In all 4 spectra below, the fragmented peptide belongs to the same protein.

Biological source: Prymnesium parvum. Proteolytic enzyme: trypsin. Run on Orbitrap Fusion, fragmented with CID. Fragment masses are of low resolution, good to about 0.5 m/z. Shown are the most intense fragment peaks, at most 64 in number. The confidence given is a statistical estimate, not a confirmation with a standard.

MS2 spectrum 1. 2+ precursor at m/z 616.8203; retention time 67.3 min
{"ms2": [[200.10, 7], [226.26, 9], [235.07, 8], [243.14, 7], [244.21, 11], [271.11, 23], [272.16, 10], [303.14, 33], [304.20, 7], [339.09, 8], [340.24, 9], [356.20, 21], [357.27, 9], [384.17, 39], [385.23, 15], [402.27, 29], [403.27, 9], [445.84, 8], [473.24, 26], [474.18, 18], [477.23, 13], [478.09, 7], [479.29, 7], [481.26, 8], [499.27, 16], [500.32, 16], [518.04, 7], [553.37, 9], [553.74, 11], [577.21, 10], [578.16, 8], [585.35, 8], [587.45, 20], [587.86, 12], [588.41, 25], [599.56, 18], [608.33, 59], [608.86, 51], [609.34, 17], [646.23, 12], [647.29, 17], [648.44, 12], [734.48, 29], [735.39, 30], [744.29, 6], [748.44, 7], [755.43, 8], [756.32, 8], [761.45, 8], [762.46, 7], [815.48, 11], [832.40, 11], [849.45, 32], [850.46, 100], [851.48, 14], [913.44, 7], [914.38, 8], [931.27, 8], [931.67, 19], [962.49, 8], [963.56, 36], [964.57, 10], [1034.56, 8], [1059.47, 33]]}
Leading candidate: GAAALDFNAVQR (confidence 99%)
Marked peaks:
| m/z | ion |
|---|---|
| 200.10 | b(3) |
| 243.14 | a(4) |
| 271.11 | b(4) |
| 303.14 | y(2) |
| 356.20 | a(5) |
| 384.17 | b(5) |
| 402.27 | y(3) |
| 403.27 | y(3) isotope |
| 473.24 | y(4) |
| 481.26 | b(6)-H2O |
| 499.27 | b(6) |
| 587.45 | y(5) |
| 588.41 | y(11)++ |
| 646.23 | b(7) |
| 734.48 | y(6) |
| 832.40 | y(7)-NH3 |
| 849.45 | y(7) |
| 913.44 | b(10)-NH3 |
| 962.49 | y(8) |

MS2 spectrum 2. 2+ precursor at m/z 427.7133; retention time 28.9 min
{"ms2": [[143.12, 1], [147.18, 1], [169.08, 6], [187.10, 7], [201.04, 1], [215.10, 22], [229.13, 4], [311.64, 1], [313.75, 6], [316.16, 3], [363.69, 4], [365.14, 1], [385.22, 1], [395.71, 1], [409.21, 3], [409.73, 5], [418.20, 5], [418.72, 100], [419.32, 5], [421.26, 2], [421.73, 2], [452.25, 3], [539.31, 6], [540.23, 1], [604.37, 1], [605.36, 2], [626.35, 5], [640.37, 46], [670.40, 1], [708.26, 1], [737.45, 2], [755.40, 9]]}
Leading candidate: VDTSSAFK (confidence 99%)
Marked peaks:
| m/z | ion |
|---|---|
| 147.18 | y(1) |
| 187.10 | a(2) |
| 215.10 | b(2) |
| 316.16 | b(3) |
| 385.22 | b(4)-H2O |
| 418.72 | precursor-H2O++ |
| 452.25 | y(4) |
| 539.31 | y(5) |
| 540.23 | y(5) isotope |
| 640.37 | y(6) |
| 737.45 | y(7)-H2O |
| 755.40 | y(7) |

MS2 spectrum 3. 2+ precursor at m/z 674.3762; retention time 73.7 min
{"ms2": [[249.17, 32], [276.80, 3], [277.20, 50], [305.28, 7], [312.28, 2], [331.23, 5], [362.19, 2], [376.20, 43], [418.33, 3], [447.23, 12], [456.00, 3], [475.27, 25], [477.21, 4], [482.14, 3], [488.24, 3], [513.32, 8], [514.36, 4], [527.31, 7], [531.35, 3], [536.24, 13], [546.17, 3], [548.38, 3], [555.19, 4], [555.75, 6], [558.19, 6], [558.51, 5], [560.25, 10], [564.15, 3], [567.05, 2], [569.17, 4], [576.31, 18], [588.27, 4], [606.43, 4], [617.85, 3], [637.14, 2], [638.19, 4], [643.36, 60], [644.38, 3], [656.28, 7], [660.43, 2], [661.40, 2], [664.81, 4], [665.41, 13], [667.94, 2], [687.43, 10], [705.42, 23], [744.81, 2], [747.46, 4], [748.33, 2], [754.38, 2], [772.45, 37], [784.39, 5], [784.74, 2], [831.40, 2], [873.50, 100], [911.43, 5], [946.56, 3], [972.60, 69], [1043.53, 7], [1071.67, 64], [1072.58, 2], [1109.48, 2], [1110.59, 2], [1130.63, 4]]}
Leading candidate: YLVVTEPQLSAK (confidence 99%)
Marked peaks:
| m/z | ion |
|---|---|
| 249.17 | a(2) |
| 277.20 | b(2) |
| 305.28 | y(3) |
| 376.20 | b(3) |
| 418.33 | y(4) |
| 447.23 | a(4) |
| 475.27 | b(4) |
| 536.24 | y(10)++ |
| 548.38 | a(5) |
| 576.31 | b(5) |
| 643.36 | y(6) |
| 644.38 | y(6) isotope |
| 665.41 | precursor-H2O++ |
| 687.43 | b(6)-H2O |
| 705.42 | b(6) |
| 754.38 | y(7)-H2O |
| 772.45 | y(7) |
| 784.39 | b(7)-H2O |
| 873.50 | y(8) |
| 972.60 | y(9) |
| 1043.53 | b(9) |
| 1071.67 | y(10) |
| 1072.58 | y(10) isotope |
| 1130.63 | b(10) |

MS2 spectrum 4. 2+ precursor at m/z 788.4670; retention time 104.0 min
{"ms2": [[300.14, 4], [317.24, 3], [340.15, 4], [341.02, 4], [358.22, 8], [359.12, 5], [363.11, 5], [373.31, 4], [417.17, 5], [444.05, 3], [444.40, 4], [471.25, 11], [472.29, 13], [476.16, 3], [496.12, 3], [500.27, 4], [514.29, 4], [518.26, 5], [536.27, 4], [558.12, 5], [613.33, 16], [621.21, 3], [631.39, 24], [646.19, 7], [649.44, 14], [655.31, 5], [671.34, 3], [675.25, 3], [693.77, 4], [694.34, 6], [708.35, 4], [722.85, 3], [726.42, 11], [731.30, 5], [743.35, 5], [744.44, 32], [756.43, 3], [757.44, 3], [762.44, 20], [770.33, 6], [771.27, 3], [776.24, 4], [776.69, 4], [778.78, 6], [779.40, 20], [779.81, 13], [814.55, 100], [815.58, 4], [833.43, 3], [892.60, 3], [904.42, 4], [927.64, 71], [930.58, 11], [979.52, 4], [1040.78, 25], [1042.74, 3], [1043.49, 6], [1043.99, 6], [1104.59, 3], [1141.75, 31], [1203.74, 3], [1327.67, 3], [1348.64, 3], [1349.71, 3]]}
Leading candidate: FTSVTILPSSAVLLK (confidence 99%)
Marked peaks:
| m/z | ion |
|---|---|
| 373.31 | y(3) |
| 417.17 | b(4)-H2O |
| 472.29 | y(4) |
| 518.26 | b(5)-H2O |
| 536.27 | b(5) |
| 631.39 | b(6)-H2O |
| 649.44 | b(6) |
| 744.44 | b(7)-H2O |
| 762.44 | b(7) |
| 779.40 | precursor-H2O++ |
| 814.55 | y(8) |
| 815.58 | y(8) isotope |
| 927.64 | y(9) |
| 1040.78 | y(10) |
| 1104.59 | b(11) |
| 1141.75 | y(11) |
| 1203.74 | b(12) |

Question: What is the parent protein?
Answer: phosphoribosylformylglycinamidine synthase (AB1Y20_008975, A0AB34K323).

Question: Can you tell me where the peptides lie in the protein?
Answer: YLVVTEPQLSAK (130-141), VDTSSAFK (296-303), GAAALDFNAVQR (483-494), FTSVTILPSSAVLLK (1188-1202).

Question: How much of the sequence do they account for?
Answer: 47 out of 1318 residues (4%).